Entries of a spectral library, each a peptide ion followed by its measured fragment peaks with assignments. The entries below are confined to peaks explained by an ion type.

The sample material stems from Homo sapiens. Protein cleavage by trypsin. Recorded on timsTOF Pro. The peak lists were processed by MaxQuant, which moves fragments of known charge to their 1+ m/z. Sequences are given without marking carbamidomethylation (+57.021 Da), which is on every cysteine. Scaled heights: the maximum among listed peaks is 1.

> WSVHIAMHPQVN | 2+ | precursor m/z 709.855
325.1853|0.11 <internal PQV>
343.1570|0.21 <y3-NH3>
440.2121|0.15 <y4-NH3>
510.2414|0.34 <b4>
577.2769|0.25 <y5-NH3>
595.3347|0.22 <a5>
623.3301|0.44 <b5>
643.8248|0.27 <b11²⁺>
796.3729|0.40 <y7>
825.4091|0.36 <b7>
909.4722|0.43 <y8>
962.4811|0.26 <b8>
1187.5750|1.00 <b10>
Conf.: 99%

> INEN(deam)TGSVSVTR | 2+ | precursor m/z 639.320
462.2708|0.37 <y4>
472.2091|0.12 <b4>
525.7551|0.30 <y10²⁺>
561.3378|0.11 <y5>
648.3719|0.19 <y6>
705.3895|1.00 <y7>
717.3113|0.07 <b7>
806.4413|0.42 <y8>
921.4658|0.69 <y9>
1050.5022|0.31 <y10>
1164.5520|0.31 <y11>
Conf.: 99%